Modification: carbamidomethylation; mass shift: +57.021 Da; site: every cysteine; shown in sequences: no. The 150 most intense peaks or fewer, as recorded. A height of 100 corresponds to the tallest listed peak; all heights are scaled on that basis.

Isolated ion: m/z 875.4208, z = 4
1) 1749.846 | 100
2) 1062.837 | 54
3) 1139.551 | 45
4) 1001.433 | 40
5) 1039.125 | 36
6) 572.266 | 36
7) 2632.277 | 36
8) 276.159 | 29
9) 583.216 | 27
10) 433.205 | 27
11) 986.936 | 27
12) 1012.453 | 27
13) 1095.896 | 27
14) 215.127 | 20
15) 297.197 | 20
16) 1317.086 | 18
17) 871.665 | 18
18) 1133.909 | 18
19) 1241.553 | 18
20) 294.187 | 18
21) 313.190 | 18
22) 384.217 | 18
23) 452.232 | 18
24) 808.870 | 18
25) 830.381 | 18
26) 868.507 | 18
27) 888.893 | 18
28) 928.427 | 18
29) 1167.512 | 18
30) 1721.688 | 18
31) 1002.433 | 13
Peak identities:
y2: 276.159
b3: 313.190
b4: 384.217
y14++: 808.870
b9: 868.507
y15++: 888.893
y17++: 986.936
y29+++: 1062.837
precursor++: 1749.846
b25: 2632.277
Best candidate: VNVALNSAVSHEPAHPVCPESHGEIMMTDLEK (90%)
Elemental formula: C148H236N42O50S3
Calculated monoisotopic mass: 3497.6378 Da
Precursor error: +4.7 ppm
Backbone bonds with an ion: 8 of 31
Taxon: Mus musculus
Neutral mass: 3497.654 Da
Stretches of unproven order: V1-V3, L5-V9, S10-H15, P16-V17, P19-I25, M26-L30, E31-K32

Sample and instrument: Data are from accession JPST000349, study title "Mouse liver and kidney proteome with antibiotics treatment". Sampled organism(s): Mus musculus. The sample: material: kidney. Digestion enzyme: trypsin. Tandem mass spectra were obtained on TripleTOF 5600.